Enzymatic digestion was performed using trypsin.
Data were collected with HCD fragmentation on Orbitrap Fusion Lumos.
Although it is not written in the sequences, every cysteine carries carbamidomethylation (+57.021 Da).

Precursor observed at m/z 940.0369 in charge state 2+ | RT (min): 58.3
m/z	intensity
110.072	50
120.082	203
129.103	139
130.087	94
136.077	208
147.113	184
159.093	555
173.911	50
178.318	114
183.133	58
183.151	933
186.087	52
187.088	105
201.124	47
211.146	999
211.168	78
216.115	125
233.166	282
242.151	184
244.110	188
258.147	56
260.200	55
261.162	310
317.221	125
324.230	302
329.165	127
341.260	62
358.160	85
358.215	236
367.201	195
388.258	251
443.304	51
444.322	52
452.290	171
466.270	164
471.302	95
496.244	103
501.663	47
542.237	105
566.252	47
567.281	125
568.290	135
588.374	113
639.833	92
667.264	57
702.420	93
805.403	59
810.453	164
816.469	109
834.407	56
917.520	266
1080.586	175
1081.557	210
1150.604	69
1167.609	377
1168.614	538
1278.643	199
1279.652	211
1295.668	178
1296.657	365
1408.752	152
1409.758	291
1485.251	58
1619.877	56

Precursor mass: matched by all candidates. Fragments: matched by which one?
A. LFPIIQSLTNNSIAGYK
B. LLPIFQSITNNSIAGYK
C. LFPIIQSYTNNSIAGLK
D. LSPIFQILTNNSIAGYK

C (LFPIIQSYTNNSIAGLK).

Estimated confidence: probable
Labelled peaks:
- 120.082: imm F
- 129.103: y1-H2O
- 130.087: y1-NH3
- 136.077: imm Y
- 147.113: y1
- 233.166: a2
- 242.151: internal-IAG
- 260.200: y2
- 261.162: b2
- 317.221: y3
- 324.230: internal-PII
- 358.215: b3
- 388.258: y4
- 443.304: a4
- 452.290: internal-PIIQ
- 471.302: b4
- 588.374: y6
- 702.420: y7
- 816.469: y8
- 917.520: y9
- 1080.586: y10
- 1167.609: y11
- 1168.614: y11 isotope
- 1278.643: y12-NH3
- 1279.652: y12-NH3 isotope
- 1295.668: y12
- 1408.752: y13